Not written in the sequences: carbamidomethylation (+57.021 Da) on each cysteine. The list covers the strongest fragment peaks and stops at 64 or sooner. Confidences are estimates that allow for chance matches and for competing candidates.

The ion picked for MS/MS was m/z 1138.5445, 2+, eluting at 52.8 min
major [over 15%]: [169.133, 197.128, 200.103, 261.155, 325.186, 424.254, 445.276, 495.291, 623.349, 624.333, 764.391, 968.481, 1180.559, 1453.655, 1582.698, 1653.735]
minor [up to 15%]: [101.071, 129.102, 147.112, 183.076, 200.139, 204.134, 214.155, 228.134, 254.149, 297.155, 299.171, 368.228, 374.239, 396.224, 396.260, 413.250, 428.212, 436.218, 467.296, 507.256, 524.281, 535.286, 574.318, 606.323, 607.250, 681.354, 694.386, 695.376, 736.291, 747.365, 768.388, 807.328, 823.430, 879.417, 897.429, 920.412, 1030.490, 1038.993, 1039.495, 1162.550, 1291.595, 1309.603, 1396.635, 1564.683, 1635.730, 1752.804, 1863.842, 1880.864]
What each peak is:
147.112: y1 +K
204.134: y2 +G
261.155: y3 +G
374.239: y4 +L
445.276: y5 +A
574.318: y6 +E
764.391: y7 +W(kyn)
968.481: y9 +GF
1180.559: y11 +PD
1309.603: y12 +E
1396.635: y13 +S
1453.655: y14 +G
1582.698: y15 +E
1653.735: y16 +A
1752.804: y17 +V
1880.864: y18 +Q
1038.993: y20(2+) +PV
200.103: b2 +AQ
297.155: b3 +P
396.224: b4 +V
524.281: b5 +Q
623.349: b6 +V
694.386: b7 +A
823.430: b8 +E
129.102: y1-H2O
747.365: y7-NH3
1162.550: y11-H2O
1564.683: y15-H2O
1635.730: y16-H2O
1863.842: y18-NH3
1030.490: y20-NH3(2+)
183.076: b2-NH3
507.256: b5-NH3
606.323: b6-NH3
368.228: a4
169.133: internal PV-CO
197.128: internal PV
200.139: internal VQ-CO
228.134: internal VQ
299.171: internal QVA
325.186: internal QPV
424.254: internal PVQV
428.212: internal QVAE
495.291: internal PVQVA
607.250: internal PDGFW(kyn)
624.333: internal PVQVAE
736.291: internal PDGFW(kyn)E
101.071: Q immonium
1039.495: y20(2+) iso1
Interpretation: AQPVQVAEGSEPDGFW(kyn)EALGGK (prob. 0.90)
Elemental formula: C100H150N26O35 | Monoisotopic mass: 2275.0757 Da | Explained intensity: 90% | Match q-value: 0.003 | Protein: Gelsolin (GSN, P06396) | Location: 627-648 | Species: Homo sapiens | Neutral mass: 2275.074 Da

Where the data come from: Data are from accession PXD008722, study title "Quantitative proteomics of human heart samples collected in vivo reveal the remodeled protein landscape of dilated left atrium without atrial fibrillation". The biological source of the sample is Homo sapiens. Peptides were produced with trypsin as the protease. The measurements used Q Exactive as the mass spectrometer and HCD for fragmentation.